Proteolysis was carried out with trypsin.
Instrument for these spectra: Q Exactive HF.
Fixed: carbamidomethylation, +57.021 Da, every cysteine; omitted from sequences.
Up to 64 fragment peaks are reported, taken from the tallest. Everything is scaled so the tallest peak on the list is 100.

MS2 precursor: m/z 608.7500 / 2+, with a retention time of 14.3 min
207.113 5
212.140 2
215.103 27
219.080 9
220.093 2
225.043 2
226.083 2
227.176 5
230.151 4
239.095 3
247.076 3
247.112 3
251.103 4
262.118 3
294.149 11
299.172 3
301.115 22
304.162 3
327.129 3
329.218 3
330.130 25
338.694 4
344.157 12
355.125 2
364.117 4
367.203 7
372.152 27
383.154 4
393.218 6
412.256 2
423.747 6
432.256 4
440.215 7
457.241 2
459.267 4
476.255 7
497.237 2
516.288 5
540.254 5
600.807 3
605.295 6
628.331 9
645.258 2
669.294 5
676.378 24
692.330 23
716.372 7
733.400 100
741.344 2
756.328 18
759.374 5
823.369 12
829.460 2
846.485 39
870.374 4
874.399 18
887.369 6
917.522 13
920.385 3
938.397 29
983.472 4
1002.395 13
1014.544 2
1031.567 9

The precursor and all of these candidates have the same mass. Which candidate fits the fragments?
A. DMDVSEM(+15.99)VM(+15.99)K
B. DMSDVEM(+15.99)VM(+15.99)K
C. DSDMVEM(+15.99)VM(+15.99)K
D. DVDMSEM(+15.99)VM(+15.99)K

Answer: D

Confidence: 0.99
Identified fragments:
mz,ion
215.10,b2
230.15,y2-CH4SO
294.15,y2
329.22,y3-CH4SO
330.13,b3
393.22,y3
476.26,y4-CH4SO
540.25,y4
605.30,y5-CH4SO
669.29,y5
692.33,y6-CH4SO
756.33,y6
823.37,y7-CH4SO
887.37,y7
938.40,y8-CH4SO
1002.40,y8
Likely interfering peptide: GENAIGPFKER, 2+, precursor 609.32. Ions: b3 301.12, y2 304.16, b4 372.15, y3 432.26, y5 676.38, y6 733.40, y7 846.49, y8 917.52, y9 1031.57